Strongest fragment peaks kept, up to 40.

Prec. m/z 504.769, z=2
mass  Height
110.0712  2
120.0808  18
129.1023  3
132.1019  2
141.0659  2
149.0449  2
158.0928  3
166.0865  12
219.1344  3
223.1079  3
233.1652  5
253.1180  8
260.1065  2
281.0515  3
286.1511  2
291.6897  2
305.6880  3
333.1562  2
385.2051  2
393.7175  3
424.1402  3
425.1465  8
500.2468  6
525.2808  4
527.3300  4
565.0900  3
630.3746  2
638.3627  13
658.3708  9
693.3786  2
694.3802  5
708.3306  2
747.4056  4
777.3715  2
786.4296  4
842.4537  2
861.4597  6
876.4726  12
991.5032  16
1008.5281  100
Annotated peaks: parent = 1008.5281, imm(F) = 120.0808, y1 = 166.0865, b5 = 658.3708, b6 = 786.4296, b4 = 527.3300, y2 = 223.1079, b6(2+) = 393.7175, a5 = 630.3746, b6-17(2+) = 385.2051, y3-18 = 333.1562, b2 = 286.1511
Putative IDs:
1. REKLMQGF (prob. 0.99)
Mods: none | Formula: C44H73N13O12S | Calculated monoisotopic mass: 1007.5222 Da | Explained intensity: 56% | Bonds covered: 5 of 7 | From protein: Histone acetyltransferase type B catalytic subunit (HAT1, O14929) | Position in protein: 302-309 | Species: Homo sapiens | Precursor neutral mass: 1007.523 Da | Residues whose order the peaks leave open: R1-E2, K3-L4

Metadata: The specimen is from Homo sapiens. The sample: material: primary tumor tissue (large intestine); clinical group: colorectal adenocarcinoma; extract: HLA class I peptides (W6/32 immunoprecipitation). The workflow contained no protease digestion step. Acquisition was done on Orbitrap Ascend.